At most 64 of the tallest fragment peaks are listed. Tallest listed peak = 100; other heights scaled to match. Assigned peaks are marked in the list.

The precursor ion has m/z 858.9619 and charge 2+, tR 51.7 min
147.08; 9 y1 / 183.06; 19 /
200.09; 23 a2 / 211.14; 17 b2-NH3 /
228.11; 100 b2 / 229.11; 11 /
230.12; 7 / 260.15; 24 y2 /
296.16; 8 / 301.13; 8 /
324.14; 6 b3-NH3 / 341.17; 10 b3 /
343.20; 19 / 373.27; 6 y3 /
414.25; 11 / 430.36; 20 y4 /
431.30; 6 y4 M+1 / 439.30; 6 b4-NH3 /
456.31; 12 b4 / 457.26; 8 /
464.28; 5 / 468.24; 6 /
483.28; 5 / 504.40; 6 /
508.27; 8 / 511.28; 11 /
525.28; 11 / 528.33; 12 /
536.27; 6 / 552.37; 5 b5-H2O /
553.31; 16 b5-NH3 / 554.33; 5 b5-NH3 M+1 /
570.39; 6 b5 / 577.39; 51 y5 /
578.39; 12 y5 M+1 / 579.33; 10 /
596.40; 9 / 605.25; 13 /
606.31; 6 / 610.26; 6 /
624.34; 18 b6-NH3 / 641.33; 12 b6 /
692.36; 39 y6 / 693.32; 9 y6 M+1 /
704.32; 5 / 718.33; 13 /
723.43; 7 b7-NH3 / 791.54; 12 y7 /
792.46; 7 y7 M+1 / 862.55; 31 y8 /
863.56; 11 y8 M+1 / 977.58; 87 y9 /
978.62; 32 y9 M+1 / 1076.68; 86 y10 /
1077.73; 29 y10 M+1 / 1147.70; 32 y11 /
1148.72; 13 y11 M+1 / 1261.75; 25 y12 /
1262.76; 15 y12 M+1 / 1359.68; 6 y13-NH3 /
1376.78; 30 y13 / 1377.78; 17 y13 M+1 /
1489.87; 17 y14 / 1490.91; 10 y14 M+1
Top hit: LNLDNAVDAVDFGILK (99%)
Modifications: none
Monoisotopic mass: 1715.9094 Da
Error: -0.1 ppm
Bond coverage: 14 of 15
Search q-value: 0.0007
Source protein: cellulase (Ccel_0429, B8I5Z5)
Location: 584-599
Peptide ends: one end was not made by the enzyme

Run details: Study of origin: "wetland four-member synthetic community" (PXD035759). Recorded for this sample: organism: Ruminiclostridium cellulolyticum + Desulfovibrio vulgaris + Methanospirillum hungatei + Methanosaeta concilii; strain: H10 + Hildenborough + JF-1 + GP6; material: cells (quad-culture cell pellet); medium: modified VM medium with 10 g/L cellulose. The peptides result from digestion with trypsin. For these measurements the instrument was LTQ Orbitrap Elite and fragmentation was done by HCD. Fragment tolerance: 0.5 m/z.